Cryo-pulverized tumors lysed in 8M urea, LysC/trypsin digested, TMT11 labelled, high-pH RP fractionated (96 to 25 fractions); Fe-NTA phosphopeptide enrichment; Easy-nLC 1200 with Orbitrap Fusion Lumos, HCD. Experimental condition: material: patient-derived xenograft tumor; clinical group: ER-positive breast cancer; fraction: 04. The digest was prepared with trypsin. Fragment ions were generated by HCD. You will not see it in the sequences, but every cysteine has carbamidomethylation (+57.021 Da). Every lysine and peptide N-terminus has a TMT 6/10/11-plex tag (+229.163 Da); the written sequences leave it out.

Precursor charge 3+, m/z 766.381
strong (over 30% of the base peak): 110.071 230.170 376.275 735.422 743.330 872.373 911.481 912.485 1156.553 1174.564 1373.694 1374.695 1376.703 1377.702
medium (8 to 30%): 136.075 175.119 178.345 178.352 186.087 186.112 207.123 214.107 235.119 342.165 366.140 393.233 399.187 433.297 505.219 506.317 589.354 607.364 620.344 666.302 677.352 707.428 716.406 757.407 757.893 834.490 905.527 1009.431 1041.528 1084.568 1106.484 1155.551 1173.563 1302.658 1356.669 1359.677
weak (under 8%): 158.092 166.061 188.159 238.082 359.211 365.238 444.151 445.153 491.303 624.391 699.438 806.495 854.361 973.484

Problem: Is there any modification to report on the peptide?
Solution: No modifications to list.

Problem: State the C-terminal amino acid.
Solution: Residue: arginine (R).

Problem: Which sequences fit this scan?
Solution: YLTQVATGQPHEGSSYSSR [near certain]

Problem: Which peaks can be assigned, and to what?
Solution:
* 175.119 = y1
* 743.330 = y7
* 872.373 = y8
* 1009.431 = y9
* 505.219 = y9^2
* 1106.484 = y10
* 393.233 = b1
* 506.317 = b2
* 607.364 = b3
* 735.422 = b4
* 834.490 = b5
* 905.527 = b6
* 158.092 = y1-NH3
* 854.361 = y8-H2O
* 589.354 = b3-H2O
* 365.238 = a1
* 707.428 = a4
* 806.495 = a5
* 110.071 = imm. H
* 136.075 = imm. Y
* 230.170 = whole tag

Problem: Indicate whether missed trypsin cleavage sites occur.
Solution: Zero.

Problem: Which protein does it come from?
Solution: Mediator of RNA polymerase II transcription subunit 11 (MED11, Q9P086, Homo sapiens), residues 69 to 87 (not unique: other genes encoding it, 1).

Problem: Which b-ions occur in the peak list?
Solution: b1, b2, b3, b4, b5 and b6.

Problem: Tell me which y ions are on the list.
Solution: y1, y7, y8, y9 and y10.